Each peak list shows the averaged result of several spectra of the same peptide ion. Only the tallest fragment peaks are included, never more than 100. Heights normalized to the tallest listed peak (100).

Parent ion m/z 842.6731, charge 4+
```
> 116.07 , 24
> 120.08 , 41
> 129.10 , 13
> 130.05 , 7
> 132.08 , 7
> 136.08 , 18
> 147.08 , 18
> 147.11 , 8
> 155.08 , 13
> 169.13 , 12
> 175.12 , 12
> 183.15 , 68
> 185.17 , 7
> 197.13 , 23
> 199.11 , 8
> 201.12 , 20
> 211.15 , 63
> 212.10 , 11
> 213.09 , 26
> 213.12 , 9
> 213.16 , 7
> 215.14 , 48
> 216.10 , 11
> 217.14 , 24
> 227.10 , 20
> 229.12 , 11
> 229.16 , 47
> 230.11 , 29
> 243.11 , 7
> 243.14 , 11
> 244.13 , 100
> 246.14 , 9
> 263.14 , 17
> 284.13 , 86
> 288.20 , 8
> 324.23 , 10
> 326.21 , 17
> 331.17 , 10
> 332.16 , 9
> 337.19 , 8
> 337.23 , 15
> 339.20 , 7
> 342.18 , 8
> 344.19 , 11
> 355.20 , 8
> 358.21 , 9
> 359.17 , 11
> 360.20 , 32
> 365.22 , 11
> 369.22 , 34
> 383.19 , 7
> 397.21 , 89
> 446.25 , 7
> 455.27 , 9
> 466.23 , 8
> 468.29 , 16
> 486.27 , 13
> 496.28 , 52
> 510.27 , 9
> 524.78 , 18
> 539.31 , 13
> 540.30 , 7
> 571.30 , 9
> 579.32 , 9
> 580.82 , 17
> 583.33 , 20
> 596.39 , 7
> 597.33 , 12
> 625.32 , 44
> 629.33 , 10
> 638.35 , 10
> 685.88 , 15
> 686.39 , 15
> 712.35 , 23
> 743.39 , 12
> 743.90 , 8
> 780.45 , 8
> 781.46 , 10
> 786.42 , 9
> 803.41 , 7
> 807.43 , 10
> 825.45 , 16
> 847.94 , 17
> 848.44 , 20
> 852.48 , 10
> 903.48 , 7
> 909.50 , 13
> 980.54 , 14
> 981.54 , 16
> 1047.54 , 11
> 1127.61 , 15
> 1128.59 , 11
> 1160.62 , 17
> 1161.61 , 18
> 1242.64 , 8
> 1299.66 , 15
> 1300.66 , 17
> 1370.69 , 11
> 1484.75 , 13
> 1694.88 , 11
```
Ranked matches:
* FTQPFSLVN[Deamidated]QPDAVGAPINAGDFAEQINHIR 0.80
* FTQPFSLVNQPDAVGAPIN[Deamidated]AGDFAEQINHIR 0.10
Same sequence; the site is what is uncertain.
Source protein: Membrane-bound lytic murein transglycosylase A (mltA, P0A935)
Protein positions: 37-67
Organism: Escherichia coli
Annotation for the leading candidate:
imm(F)	120.08
y1	175.12
y2	288.20
b3-18	359.17
y7-18^2+	446.25
y4	539.31
y6	780.45
b7-18	803.41
y15^2+	847.94
y15^2+ isotope	848.44
b8-17	903.48
y7	909.50
y8	980.54
y8 isotope	981.54
y9	1127.61
y9 isotope	1128.59
y10	1242.64
y11	1299.66
y11 isotope	1300.66
y12	1370.69
y13	1484.75
y15	1694.88

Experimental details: The sample is from Escherichia coli. For these spectra the fragmentation method was HCD.